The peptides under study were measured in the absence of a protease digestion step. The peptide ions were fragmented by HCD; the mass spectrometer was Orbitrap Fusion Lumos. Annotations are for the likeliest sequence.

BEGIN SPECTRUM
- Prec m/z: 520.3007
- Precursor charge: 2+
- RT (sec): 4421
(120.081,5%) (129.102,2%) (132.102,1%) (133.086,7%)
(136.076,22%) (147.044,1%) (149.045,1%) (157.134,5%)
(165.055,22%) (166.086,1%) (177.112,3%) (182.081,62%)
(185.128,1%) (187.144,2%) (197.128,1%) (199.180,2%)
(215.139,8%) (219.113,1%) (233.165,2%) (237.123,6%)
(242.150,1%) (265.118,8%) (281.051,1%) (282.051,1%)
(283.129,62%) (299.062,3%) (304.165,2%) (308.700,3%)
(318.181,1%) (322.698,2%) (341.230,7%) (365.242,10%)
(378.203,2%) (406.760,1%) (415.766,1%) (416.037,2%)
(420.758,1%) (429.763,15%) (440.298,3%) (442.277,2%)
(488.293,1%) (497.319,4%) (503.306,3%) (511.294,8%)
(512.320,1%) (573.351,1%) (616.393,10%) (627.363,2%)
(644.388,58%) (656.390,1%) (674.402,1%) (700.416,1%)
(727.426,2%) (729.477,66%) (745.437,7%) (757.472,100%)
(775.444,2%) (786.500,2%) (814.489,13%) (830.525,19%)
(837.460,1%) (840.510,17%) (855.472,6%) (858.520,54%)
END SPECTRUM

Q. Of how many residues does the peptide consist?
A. 9 residues.

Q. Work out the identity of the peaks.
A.
- 120.081: Imm-F
- 136.076: Imm-Y
- 157.134: a2
- 182.081: y1
- 185.128: b2
- 187.144: int. IT-28
- 197.128: int. IT-18
- 215.139: int. IT
- 265.118: y2-18
- 283.129: y2
- 304.165: int. VGF
- 318.181: int. GFI
- 322.698: b6(2+)
- 341.230: b3
- 378.203: y3-18
- 420.758: b8-18(2+)
- 429.763: b8(2+)
- 440.298: b4
- 497.319: b5
- 511.294: precursor-18(2+)
- 616.393: a6
- 627.363: b6-17
- 644.388: b6
- 729.477: a7
- 757.472: b7
- 830.525: a8
- 837.460: y7-18
- 840.510: b8-18
- 855.472: y7
- 858.520: b8

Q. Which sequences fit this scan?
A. AIRVGFITY
Match confidence: very high
Also possible: none close

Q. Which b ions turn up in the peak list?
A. b2, b3, b4, b5, b6, b7 and b8.

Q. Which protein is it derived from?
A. Protein transport protein Sec24D (SEC24D, O94855), residues 482 to 490.